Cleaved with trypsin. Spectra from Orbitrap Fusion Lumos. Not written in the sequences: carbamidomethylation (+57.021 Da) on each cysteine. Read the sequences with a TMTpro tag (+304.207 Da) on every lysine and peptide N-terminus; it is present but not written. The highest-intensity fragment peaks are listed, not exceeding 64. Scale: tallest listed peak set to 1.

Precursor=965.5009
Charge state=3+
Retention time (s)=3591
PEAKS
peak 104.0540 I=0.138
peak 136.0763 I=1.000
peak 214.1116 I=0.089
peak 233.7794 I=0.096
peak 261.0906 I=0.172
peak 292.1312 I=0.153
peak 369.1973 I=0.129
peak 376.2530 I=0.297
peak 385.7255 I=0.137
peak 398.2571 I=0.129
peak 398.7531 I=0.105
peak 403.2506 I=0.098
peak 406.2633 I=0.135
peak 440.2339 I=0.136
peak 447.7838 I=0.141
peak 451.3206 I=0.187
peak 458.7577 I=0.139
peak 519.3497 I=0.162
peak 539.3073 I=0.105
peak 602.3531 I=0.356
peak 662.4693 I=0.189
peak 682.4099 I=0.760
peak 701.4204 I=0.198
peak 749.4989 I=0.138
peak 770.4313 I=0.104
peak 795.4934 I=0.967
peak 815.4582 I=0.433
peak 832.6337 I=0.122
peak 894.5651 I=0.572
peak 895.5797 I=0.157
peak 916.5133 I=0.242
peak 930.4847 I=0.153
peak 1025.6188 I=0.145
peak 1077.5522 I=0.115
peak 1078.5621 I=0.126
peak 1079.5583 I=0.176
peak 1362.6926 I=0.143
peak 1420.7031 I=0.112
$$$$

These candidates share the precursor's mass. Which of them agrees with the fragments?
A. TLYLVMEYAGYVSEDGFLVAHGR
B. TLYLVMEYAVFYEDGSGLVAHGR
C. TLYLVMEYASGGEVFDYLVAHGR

Chosen: C (TLYLVMEYASGGEVFDYLVAHGR). Matched b and y ion counts: 9 for A, 9 for B and 13 for C.

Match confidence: 0.99
Annotated peaks:
104.0540	imm(M)
136.0763	imm(Y)
261.0906	internal-ME
369.1973	y3
406.2633	b1
440.2339	y4
519.3497	b2
539.3073	y5
682.4099	b3
795.4934	b4
815.4582	y7
894.5651	b5
930.4847	y8
1025.6188	b6
1077.5522	y9
1078.5621	y9 iso1
1362.6926	y12